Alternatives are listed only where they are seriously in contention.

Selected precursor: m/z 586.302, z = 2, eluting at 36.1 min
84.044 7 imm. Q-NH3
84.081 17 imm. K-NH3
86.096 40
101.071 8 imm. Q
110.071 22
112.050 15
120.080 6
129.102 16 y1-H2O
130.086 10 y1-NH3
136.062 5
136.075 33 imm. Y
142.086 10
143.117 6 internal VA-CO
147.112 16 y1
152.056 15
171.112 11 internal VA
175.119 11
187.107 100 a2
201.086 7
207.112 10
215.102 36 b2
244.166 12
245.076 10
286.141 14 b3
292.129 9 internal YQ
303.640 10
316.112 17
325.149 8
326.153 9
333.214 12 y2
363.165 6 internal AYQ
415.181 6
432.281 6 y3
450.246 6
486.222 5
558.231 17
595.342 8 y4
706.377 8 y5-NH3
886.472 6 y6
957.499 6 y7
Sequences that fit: {"DVAYQYVK(cm)K": 0.75}
Precursor neutral mass: 1170.589 Da

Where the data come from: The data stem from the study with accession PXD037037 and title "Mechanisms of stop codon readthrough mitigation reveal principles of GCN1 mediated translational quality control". Species in the dataset: Caenorhabditis elegans and Homo sapiens. Cleavage enzyme: trypsin. Fragmentation was carried out by HCD, with Q Exactive HF as the instrument.